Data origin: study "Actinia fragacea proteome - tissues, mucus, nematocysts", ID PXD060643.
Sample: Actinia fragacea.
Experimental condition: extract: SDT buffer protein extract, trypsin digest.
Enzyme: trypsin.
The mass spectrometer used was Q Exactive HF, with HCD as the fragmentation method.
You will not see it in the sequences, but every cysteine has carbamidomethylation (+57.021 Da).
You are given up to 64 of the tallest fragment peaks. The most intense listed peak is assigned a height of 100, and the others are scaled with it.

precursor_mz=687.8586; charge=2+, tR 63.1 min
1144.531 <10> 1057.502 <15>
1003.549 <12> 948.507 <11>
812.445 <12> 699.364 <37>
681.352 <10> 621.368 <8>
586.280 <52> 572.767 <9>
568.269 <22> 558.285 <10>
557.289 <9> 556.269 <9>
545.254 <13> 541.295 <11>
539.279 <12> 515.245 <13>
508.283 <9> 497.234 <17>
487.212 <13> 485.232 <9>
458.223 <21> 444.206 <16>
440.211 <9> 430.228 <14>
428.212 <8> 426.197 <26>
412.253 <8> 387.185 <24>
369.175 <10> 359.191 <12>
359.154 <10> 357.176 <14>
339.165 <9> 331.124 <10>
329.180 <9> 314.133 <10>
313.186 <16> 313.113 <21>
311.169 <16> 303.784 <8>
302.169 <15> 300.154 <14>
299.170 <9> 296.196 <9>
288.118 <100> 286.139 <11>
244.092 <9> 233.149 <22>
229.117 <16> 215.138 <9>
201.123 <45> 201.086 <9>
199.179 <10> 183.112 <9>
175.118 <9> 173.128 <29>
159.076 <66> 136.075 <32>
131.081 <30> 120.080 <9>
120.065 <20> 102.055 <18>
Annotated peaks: b3 = 288.118 | b2 = 159.076 | b7 = 586.280 | SL internal = 201.123 | b8 = 699.364 | a2 = 131.081 | SL-CO internal = 173.128 | b4 = 387.185 | b7-H2O = 568.269 | y2 = 233.149 | b5 = 458.223 | y1 = 120.065 | y1-H2O = 102.055 | b6-H2O = 497.234 | EV internal = 229.117 | AGAI internal = 313.186 | y3-H2O = 302.169 | y5-H2O = 430.228 | EVAG internal = 357.176 | AEV internal = 300.154 | y6-H2O = 545.254 | b6 = 515.245 | a4 = 359.191 | b9 = 812.445 | IDG internal = 286.139 | b4-H2O = 369.175 | a7 = 558.285 | DGAS internal = 331.124 | b8-H2O = 681.352 | SL-H2O internal = 183.112 | y2-H2O = 215.138 | b5-H2O = 440.211 | VAGA internal = 299.170 | GASL internal = 329.180 | AE internal = 201.086 | DGA internal = 244.092
ID: SAEVAGAIIDGASLT, 0.99
Precursor error: -0.9 ppm; Share of listed intensity explained: 69%; Termini: one end was not made by the enzyme; Order taken from the database: S1-A2, D10-S13